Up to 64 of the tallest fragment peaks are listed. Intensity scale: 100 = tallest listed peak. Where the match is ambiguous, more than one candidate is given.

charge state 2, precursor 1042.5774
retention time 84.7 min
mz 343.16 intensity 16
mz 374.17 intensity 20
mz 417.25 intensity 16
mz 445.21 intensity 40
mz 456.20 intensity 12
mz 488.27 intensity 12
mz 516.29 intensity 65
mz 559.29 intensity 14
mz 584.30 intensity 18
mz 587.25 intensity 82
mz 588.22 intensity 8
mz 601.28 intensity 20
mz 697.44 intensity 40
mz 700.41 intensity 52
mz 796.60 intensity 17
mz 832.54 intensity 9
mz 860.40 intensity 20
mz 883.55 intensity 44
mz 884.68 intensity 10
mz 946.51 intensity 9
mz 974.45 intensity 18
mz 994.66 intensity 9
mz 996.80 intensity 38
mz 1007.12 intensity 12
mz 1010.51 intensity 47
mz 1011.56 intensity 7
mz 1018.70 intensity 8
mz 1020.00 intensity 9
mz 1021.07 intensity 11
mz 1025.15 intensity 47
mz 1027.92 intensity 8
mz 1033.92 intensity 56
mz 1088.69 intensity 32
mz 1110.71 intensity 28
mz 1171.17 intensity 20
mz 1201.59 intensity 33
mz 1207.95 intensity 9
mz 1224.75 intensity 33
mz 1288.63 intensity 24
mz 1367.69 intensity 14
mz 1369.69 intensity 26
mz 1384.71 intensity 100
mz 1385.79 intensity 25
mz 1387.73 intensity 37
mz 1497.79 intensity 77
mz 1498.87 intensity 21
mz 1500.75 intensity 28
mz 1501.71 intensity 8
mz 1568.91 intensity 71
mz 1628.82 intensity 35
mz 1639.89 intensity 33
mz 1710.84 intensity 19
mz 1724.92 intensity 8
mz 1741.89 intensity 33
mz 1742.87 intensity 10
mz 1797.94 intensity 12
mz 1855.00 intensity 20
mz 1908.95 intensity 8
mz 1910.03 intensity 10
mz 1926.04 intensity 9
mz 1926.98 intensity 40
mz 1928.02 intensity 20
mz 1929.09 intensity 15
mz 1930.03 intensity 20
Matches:
  (+229.16)-GSAAALC(+57.02)NNLSVLQLPAR, probability 99%
Mods: a TMT 6/10/11-plex tag on the N-terminus and carbamidomethylation on C7; Molecular formula: C86[13C]4H155N26[15N]O27S; Calculated mass: 2083.1411 Da; Mass error: -0.4 ppm; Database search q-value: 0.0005; Observed mass: 2083.140 Da; Order not fixed by the main ion series: P16-A17
Peak labels:
y3 343.16
b2 374.17
a3 417.25
b3 445.21
y4 456.20
a4 488.27
b4 516.29
a5 559.29
y5 584.30
b5 587.25
b5 13C 588.22
y6 697.44
b6 700.41
y7 796.60
a7 832.54
b7 860.40
y8 883.55
y8 13C 884.68
a8 946.51
b8 974.45
y9 996.80
precursor-H2O++ 1033.92
y10 1110.71
b10 1201.59
y11 1224.75
b11 1288.63
y12-NH3 1367.69
b12-H2O 1369.69
y12 1384.71
y12 13C 1385.79
b12 1387.73
y13 1497.79
y13 13C 1498.87
b13 1500.75
b13 13C 1501.71
y14 1568.91
b14 1628.82
y15 1639.89
y16 1710.84
b15-NH3 1724.92
b15 1741.89
b15 13C 1742.87
y17 1797.94
b17 1910.03

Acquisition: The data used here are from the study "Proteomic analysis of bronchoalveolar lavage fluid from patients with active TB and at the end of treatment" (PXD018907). Material from Homo sapiens was analysed. The sample was digested using trypsin. Tandem mass spectra were obtained on Orbitrap Fusion Lumos by means of CID fragmentation. MS2 resolution: low (0.5 m/z tolerance).